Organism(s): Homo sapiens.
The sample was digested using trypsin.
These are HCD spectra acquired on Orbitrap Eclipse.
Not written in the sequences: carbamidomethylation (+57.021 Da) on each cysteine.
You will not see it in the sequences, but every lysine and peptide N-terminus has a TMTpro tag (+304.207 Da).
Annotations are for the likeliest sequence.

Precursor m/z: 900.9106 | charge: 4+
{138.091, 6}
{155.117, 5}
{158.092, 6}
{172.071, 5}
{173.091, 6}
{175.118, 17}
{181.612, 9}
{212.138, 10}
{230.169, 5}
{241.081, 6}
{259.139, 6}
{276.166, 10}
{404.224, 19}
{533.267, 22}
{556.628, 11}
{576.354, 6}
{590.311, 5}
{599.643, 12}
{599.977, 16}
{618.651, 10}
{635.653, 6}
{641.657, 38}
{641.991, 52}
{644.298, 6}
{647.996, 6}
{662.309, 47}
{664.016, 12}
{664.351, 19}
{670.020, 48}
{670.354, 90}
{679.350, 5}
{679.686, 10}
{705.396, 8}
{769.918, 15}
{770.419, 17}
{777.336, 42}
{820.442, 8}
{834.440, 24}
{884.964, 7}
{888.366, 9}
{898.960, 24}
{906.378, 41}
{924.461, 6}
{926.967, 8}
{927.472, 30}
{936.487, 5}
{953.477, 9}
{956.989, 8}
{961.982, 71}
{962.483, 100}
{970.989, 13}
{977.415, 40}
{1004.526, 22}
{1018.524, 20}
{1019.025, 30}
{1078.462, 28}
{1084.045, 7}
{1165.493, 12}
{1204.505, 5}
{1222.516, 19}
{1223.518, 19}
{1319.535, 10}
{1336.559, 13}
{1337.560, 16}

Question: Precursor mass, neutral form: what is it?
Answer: Take the m/z, subtract 1.00728, multiply what remains by 4, and you get 3599.613 Da.

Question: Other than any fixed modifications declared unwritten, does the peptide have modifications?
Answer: Yes, the peptide is modified: phosphorylation on S11.

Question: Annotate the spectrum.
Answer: 175.118 y1 +R, 276.166 y2 +T, 404.224 y3 +Q, 533.267 y4 +E, 662.309 y5 +E, 777.336 y6 +D, 906.378 y7 +E, 977.415 y8 +A, 1078.462 y9 +T, 1165.493 y10 +S, 1222.516 y11 +G, 1336.559 y12 +N, 576.354 b4^2+, 705.396 b6^2+ +EE, 769.918 b7^2+ +E, 834.440 b8^2+ +E, 556.628 b8^3+, 898.960 b9^2+ +E, 599.643 b9^3+, 927.472 b10^2+ +G, 618.651 b10^3+, 158.092 y1-NH3, 259.139 y2-NH3, 644.298 y5-H2O, 888.366 y7-H2O, 1204.505 y11-H2O, 1319.535 y12-NH3, 961.982 b11-H3PO4^2+, 1018.524 b12-H3PO4^2+, 1084.045 b13-H3PO4^2+, 172.071 int NG, 173.091 int TA, 599.977 b9^3+ isotope, 770.419 b7^2+ isotope, 962.483 b11-H3PO4^2+ isotope, 1019.025 b12-H3PO4^2+ isotope, 1223.518 y11 isotope, 1337.560 y12 isotope

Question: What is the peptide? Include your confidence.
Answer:
- KREEEEEEEGS(ph)IMNGSTAEDEEQTR - 99%

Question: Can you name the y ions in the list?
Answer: y1, y2, y3, y4, y5, y6, y7, y8, y9, y10, y11 and y12.

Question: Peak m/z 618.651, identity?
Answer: It is b10^3+ at m/z 618.651: the first 10 residues (KREEEEEEEG), charge 3+.